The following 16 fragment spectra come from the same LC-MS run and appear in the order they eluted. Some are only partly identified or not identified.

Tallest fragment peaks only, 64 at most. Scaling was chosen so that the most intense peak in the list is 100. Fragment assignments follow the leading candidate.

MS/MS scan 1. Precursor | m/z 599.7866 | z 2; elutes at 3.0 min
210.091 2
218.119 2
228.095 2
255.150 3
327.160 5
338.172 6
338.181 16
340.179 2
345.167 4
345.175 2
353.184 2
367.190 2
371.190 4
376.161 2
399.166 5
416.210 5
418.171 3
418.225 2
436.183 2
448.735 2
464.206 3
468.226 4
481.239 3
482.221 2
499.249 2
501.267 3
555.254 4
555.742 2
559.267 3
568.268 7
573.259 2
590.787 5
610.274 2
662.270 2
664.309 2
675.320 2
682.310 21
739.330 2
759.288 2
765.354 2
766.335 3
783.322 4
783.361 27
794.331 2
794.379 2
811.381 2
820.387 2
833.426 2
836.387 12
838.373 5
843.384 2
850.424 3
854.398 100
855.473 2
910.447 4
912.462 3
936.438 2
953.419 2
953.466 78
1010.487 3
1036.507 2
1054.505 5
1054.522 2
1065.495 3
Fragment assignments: y2 +YR (338.181); y5 +QTD (682.310); y6 +T (783.361); y7 +A (854.398); y8 +V (953.466); y9 +T (1054.522); b3 +(+57.02)-STV (345.175); b4 +A (416.210); y3-NH3 (436.183); y6-H2O (765.354); y6-NH3 (766.335); y7-H2O (836.387); y8-NH3 (936.438); y8-H2O(2+) (468.226); y9-H2O (1036.507); b2-H2O (228.095); b5-H2O (499.249); b8-H2O (843.384); precursor-H2O(2+) (590.787)
Hits:
1. (+57.02)-STVATQTDYR | 0.85
2. none of these | 0.15
Precursor error: -3.3 ppm; Matched intensity: 69%; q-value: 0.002; Order taken from the database: Q6-D8, Y9-R10

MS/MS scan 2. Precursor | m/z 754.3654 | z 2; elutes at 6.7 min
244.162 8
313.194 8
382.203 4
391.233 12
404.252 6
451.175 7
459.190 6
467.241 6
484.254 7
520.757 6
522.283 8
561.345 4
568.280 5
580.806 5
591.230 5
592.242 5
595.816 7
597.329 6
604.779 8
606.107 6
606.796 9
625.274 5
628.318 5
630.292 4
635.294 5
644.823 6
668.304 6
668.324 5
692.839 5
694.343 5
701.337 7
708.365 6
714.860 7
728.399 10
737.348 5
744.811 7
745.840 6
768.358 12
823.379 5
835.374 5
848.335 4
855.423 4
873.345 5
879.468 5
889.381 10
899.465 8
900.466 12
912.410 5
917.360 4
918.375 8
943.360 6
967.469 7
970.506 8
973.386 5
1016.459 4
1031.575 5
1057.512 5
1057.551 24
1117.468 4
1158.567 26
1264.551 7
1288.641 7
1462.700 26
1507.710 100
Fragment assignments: y2 +PK (244.162); y3 +F (391.233); y6 +HVT (728.399); y8 +GN (899.465); y9 +A (970.506); y10 +S (1057.551); y11 +T (1158.567); b3 +(+57.02)-YET (451.175); b8 (917.360); b8(2+) (459.190); b9 +V (1016.459); b10 +T (1117.468); b11 +F (1264.551); y10-NH3(2+) (520.757); b5-H2O (591.230); precursor-NH3(2+) (745.840); precursor (1507.710)
Hits:
1. (+57.02)-YETSAGNHVTFPK | 0.65
2. YE(+57.02)TSAGNHVTFPK | 0.05
3. none of these | 0.30
Localization is not certain.

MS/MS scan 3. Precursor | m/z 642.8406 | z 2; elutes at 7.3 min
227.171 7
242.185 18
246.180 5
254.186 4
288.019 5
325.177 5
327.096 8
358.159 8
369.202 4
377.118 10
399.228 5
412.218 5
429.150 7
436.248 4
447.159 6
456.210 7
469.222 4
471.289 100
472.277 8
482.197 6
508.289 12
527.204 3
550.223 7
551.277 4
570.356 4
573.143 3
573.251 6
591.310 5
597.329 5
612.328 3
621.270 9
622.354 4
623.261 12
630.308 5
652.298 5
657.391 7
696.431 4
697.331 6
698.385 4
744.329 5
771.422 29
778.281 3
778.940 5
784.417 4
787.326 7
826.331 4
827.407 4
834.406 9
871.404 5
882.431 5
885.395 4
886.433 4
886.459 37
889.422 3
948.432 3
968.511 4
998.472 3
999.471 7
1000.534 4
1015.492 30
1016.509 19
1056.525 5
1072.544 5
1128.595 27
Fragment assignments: y2 +VK (246.180); y4 +PQ (471.289); y5 +V (570.356); y6 +S (657.391); y7 +N (771.422); y8 +D (886.459); y9 +E (1015.492); y10 +L (1128.595); b3 +(+57.02)-VLE (399.228); y9-NH3 (998.472); a2 (242.185); LED internal (358.159); SVPQ internal (412.218)
Hits:
1. (+57.02)-VLEDNSVPQVK | 0.75
2. none of these | 0.25

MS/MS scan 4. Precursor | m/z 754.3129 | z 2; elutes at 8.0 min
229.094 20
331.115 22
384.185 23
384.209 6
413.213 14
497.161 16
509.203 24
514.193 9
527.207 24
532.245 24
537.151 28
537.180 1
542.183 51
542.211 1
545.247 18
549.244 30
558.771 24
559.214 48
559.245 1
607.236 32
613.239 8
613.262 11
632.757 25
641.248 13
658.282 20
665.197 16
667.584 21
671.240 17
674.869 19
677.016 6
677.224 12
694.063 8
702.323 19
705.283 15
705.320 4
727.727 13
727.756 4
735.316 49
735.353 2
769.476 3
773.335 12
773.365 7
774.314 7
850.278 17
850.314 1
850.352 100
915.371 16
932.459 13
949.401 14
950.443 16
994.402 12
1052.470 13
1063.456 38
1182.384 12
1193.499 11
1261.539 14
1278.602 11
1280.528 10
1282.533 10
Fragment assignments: y4 (549.244); y5 +W (735.316); y6 +D (850.352); y7 +V (949.401); y8 +N (1063.456); y8(2+) (532.245); b2 +(+57.02)-GN (229.094); b5 +SEN (559.214); b6 +V (658.282); y10-H2O (1261.539); b5-NH3 (542.183); b6-NH3 (641.248)
Hits:
1. (+57.02)-GNSENVDWC(+57.02)DVR | 0.65
2. none of these | 0.35

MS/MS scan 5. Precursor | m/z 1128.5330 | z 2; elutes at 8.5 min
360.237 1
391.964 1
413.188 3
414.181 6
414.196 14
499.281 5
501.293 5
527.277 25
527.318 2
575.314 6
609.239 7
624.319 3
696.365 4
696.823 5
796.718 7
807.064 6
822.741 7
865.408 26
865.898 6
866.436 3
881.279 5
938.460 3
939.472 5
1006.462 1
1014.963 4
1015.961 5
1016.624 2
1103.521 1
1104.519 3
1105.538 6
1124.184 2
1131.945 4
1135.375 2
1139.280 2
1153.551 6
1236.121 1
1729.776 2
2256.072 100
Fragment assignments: y5 (575.314); y9 (1006.462); y10 +P (1103.521); y16 (1729.776); y16(2+) (865.408); y19(2+) +EGI (1014.963); b4 (414.196); b5 +I (527.277); b6 +P (624.319); b9 +AQD (938.460); b11 +SQ (1153.551); a5 (499.281)
Hits:
1. (+57.02)-AVEGIPAQDSQPENTSAELSR | 0.40
2. none of these | 0.60

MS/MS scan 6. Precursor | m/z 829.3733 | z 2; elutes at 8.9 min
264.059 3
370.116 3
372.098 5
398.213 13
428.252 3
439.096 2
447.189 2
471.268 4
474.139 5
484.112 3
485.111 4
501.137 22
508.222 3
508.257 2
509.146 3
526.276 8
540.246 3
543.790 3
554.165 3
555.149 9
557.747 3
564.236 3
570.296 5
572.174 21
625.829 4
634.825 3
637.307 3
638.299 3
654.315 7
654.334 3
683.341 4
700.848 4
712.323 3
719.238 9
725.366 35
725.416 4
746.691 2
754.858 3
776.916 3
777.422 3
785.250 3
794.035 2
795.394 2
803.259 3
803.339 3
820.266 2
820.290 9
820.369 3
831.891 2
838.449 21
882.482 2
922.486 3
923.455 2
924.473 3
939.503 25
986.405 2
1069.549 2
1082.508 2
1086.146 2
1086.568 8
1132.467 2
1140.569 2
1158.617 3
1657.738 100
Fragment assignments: y3 +HNK (398.213); y4 +Q (526.276); y5 +Q (654.334); y6 +A (725.366); y7 +L (838.449); y8 +T (939.503); y9 +F (1086.568); y9(2+) (543.790); y12(2+) +NEA (700.848); b3 +C(+57.02)N(-17.03)N (372.098); b4 +E (501.137); b5 +A (572.174); b6 +F (719.238); b7 +T (820.290); b10 +LAQ (1132.467); y4-H2O (508.257); y5-NH3 (637.307); y9-NH3 (1069.549); y10-NH3 (1140.569); y10-H2O(2+) (570.296); y11-H2O(2+) (634.825); b4-NH3 (484.112); b5-H2O (554.165); b5-NH3 (555.149); b7-NH3 (803.259); b9-H2O (986.405); precursor-H2O(2+) (820.369); precursor (1657.738); QQHN internal (508.222)
Hits:
1. C(+57.02)N(-17.03)NEAFTLAQQHNK | 0.70
2. none of these | 0.30

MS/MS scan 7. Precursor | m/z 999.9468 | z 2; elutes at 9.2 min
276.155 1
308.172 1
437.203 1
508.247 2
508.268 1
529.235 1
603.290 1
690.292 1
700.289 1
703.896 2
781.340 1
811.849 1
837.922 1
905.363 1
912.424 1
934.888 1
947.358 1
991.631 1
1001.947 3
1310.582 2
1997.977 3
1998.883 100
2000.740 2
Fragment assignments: y2 +EK (276.155); b2 +(+57.02)-HL (308.172); b4 +EA (508.247); b7 +SAD (781.340); b12 (1310.582); b13-H2O(2+) (690.292); precursor (1998.883)
Hits:
1. (+57.02)-HLEASADC(+57.02)GQALSYYEK | 0.30
2. H(+57.02)LEASADC(+57.02)GQALSYYEK | 0.05
3. none of these | 0.65
Localization is not certain.

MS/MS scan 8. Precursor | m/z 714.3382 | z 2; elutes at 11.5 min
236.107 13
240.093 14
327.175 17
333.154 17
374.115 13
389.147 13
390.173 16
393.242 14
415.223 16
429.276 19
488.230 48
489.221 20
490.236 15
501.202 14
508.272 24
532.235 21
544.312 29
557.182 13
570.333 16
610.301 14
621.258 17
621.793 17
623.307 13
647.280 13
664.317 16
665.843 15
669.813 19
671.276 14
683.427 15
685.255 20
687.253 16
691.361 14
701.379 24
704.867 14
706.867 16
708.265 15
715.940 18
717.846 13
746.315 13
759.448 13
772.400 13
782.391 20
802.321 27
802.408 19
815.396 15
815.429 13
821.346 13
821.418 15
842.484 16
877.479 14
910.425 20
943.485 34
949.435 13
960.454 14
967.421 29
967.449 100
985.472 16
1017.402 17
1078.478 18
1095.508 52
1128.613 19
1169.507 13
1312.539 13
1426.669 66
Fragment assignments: y4 (508.272); y7 +EC(+57.02)I (910.425); y8 +G (967.449); y9 +Q (1095.508); y10(2+) +F (621.793); b3 +(+57.02)-AGF (333.154); b6 +QGE (647.280); y8-H2O (949.435); y9-NH3 (1078.478); b5-NH3 (501.202); b9-H2O (1017.402); C(+57.02)ID internal (389.147); GFQG internal (390.173)
Hits:
1. (+57.02)-AGFQGEC(+57.02)IDFVK | 0.70
2. none of these | 0.30

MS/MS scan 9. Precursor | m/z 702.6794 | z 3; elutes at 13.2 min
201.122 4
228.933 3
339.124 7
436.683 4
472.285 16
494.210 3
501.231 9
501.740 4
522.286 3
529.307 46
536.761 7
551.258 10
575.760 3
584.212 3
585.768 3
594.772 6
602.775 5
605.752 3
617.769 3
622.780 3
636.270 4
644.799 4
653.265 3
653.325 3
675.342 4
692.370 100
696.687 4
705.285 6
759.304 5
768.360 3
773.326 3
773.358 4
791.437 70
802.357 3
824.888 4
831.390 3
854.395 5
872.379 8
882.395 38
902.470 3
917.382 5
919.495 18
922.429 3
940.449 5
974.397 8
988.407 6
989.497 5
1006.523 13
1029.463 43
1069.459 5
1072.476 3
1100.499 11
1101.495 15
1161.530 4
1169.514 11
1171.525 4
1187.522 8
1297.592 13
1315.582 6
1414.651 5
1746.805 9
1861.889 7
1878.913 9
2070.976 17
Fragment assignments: y4 (472.285); y5 +G (529.307); y6 +Y (692.370); y7 +V (791.437); y8 +Q (919.495); y9 +S (1006.523); b7 (768.360); b8 +N (882.395); b9 +F (1029.463); b10 +A (1100.499); b11 +S (1187.522); b12 +Q (1315.582); b13 +V (1414.651); y6-NH3 (675.342); y8-NH3 (902.470); y9-NH3 (989.497); y16-H2O (1746.805); b11-H2O (1169.514); b12-H2O (1297.592); a2 (201.122); a8 (854.395); b10+i (1101.495)
Hits:
1. DIISDHSNFASQVYGPLSR | 0.75
2. none of these | 0.25

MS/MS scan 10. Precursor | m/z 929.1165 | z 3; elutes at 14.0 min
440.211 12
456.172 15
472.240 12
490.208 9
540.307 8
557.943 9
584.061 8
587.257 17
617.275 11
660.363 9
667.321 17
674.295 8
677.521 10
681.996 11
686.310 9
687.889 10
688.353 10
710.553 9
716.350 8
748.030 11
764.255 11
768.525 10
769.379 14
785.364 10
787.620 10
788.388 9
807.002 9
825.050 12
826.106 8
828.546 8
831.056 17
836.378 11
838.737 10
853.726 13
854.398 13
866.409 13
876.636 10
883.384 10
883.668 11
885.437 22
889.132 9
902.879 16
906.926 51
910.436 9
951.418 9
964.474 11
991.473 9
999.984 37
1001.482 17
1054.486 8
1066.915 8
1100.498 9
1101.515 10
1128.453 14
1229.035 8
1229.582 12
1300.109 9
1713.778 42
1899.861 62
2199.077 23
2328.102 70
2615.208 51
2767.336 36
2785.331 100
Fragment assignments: y14 (1713.778); y15(2+) +V (906.926); y16 +S (1899.861); y17(2+) +V (999.984); y19 +SL (2199.077); y20 +E (2328.102); y23 +SAE (2615.208); b6 (587.257); b7 +S (674.295); y17-NH3(2+) (991.473); b5-H2O (440.211); b8-H2O (769.379); precursor (2785.331)
Hits:
1. GLSAEESLVSVSTEDTLFQKE(+57.02)EDSK | 0.05
2. GLSAEESLVSVSTEDTLFQKEE(+57.02)DSK | 0.05
3. GLSAEESLVSVSTEDTLFQKEED(+57.02)SK | 0.05
4. GLSAEESLVSVSTED(+57.02)TLFQKEEDSK | 0.05
5. none of these | 0.80
Localization is not certain.

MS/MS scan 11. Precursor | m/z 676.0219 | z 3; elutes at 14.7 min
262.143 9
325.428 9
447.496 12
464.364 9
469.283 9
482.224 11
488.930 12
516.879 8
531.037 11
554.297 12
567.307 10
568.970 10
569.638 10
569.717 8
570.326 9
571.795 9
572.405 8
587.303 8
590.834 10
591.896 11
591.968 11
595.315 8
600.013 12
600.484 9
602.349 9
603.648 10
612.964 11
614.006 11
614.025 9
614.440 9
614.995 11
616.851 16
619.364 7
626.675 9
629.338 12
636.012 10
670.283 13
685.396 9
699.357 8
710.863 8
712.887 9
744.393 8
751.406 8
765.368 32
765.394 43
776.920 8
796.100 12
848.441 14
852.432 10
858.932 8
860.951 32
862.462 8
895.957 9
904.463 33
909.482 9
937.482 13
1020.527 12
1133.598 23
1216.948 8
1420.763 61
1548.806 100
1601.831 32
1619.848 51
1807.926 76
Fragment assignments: none made
Hits: not identified

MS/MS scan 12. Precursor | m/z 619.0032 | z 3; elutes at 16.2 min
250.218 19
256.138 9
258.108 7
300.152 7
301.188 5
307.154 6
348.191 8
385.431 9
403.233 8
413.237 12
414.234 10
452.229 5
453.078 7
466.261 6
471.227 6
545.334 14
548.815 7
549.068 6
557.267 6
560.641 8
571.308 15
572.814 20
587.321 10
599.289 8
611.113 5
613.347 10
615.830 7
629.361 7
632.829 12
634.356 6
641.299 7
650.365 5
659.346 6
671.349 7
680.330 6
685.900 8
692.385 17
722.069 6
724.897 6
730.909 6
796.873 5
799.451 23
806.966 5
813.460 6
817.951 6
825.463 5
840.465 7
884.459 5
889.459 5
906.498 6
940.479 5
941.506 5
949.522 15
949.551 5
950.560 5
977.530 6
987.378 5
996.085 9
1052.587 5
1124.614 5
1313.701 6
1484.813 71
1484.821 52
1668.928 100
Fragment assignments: y5 (545.334); y6 +F (692.385); y9 +GSL (949.522); y13 (1484.813); y14(2+) +L (799.451); y15 +A (1668.928); b3 +GEA (258.108); y4-H2O (414.234); y9-H2O(2+) (466.261); ALD internal (300.152); SLF internal (348.191); ALDL internal (413.237)
Hits:
1. GEALDLLH(+57.02)GSLFLSTPK | 0.30
2. GEALD(+57.02)LLHGSLFLSTPK | 0.10
3. none of these | 0.60
Localization is not certain.

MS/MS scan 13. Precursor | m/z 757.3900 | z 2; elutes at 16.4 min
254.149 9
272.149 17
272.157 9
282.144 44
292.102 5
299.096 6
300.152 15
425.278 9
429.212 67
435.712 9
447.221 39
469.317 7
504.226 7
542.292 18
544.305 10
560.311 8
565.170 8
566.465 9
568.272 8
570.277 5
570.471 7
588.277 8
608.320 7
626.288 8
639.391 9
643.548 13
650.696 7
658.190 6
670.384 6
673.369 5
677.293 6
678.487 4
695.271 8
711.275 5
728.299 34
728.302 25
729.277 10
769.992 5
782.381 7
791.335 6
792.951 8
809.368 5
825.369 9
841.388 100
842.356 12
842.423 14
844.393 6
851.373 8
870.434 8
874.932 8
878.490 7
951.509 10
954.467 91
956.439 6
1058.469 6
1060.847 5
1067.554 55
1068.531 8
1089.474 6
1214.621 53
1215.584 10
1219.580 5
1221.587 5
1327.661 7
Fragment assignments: y5 (568.272); y6 +C(+57.02) (728.302); y7 +I (841.388); y8 +L (954.467); y9 +L (1067.554); y10 +F (1214.621); b2 +(+57.02)-EL (300.152); b3 +F (447.221); b4 +L (560.311); y6-NH3 (711.275); b2-H2O (282.144); b3-H2O (429.212); b4-H2O (542.292); a2 (272.157)
Hits:
1. (+57.02)-ELFLLIC(+57.02)NSGYK | 0.50
2. E(+57.02)LFLLIC(+57.02)NSGYK | 0.15
3. none of these | 0.35
Localization is not certain.

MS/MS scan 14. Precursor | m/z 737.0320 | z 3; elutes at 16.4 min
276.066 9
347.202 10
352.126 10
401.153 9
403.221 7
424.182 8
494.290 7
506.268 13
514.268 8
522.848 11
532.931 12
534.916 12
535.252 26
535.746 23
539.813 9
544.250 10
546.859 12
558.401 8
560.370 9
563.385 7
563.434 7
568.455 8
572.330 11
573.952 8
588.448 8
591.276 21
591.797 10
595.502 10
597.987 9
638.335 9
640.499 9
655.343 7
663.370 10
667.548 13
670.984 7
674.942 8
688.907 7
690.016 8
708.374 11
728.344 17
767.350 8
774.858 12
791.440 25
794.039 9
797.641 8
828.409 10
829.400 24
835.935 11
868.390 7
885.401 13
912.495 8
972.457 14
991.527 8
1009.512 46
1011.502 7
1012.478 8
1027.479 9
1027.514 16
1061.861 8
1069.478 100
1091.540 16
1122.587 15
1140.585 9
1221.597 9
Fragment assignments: y5 (591.276); y7 +FF (885.401); y8 +S (972.457); y9 +P (1069.478); y9(2+) (535.252); y10(2+) +I (591.797); y18(2+) (1012.478); b6 (728.344); b9 +VIS (1027.514); b9(2+) (514.268); y7-NH3 (868.390); b9-H2O (1009.512); b10-H2O (1122.587)
Hits:
1. (+57.02)-KPVADC(+57.02)VISIPSFFTDAER | 0.20
2. KPVAD(+57.02)C(+57.02)VISIPSFFTDAER | 0.05
3. none of these | 0.75
Localization is not certain.

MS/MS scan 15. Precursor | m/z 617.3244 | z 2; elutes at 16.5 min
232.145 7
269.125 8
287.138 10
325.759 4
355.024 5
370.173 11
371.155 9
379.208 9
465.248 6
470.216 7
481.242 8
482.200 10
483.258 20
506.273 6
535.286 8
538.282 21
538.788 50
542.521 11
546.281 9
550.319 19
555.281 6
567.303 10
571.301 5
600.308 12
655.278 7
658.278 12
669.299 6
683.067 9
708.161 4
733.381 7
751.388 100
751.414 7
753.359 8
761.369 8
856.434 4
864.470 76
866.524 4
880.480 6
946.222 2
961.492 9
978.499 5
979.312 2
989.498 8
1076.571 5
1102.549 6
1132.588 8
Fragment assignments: y3 +FGR (379.208); y6 +W(+15.99)GL (751.388); y7 +L (864.470); y8 +N (978.499); y9(2+) +P (538.282); y10 +G (1132.588); b4 (370.173); b5 +L (483.258); y8-NH3 (961.492); y8-NH3(2+) (481.242); b5-H2O (465.248); GPN internal (269.125)
Hits:
1. TGPNLW(+15.99)GLFGR | 0.70
2. none of these | 0.30

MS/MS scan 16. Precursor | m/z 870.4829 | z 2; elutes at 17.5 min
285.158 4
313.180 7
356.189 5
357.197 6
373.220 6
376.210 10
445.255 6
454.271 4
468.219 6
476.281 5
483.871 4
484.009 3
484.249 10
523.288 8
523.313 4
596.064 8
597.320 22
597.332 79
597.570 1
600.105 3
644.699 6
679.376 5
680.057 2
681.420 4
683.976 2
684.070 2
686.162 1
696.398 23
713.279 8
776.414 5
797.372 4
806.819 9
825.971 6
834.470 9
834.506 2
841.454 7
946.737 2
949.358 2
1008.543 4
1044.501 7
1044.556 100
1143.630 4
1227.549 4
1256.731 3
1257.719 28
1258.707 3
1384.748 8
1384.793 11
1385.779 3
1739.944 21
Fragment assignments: y4 (476.281); y10 (1044.556); y11 +V (1143.630); y12 +L (1256.731); y13 +Q (1384.793); b2 +(+57.02)-NL (285.158); b3 +A (356.189); b4 +Q (484.249); b5 +L (597.332); b6 +V (696.398); b6-NH3 (679.376); b7-NH3 (776.414)
Hits:
1. (+57.02)-NLAQLVPDVGSITSLR | 0.40
2. none of these | 0.60

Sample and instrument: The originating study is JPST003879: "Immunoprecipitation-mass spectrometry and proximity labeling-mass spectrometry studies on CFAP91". Species: Mus musculus. The study asks which proteins interact with or lie close to the radial spoke 3 protein CFAP91 in mouse testis and sperm. Testis lysates from wild-type mice and from Cfap91 knockout mice rescued with a CFAP91-BioID2-3xFLAG transgene were immunoprecipitated with anti-FLAG. Sperm from the same genotypes were biotin-labelled and streptavidin pull-downs were analysed by LC-MS/MS. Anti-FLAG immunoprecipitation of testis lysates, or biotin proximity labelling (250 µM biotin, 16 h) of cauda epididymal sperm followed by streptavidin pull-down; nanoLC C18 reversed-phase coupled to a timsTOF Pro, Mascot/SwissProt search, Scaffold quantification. Sample conditions: method: nanoLC-MS/MS, timsTOF Pro. Proteins were digested with trypsin.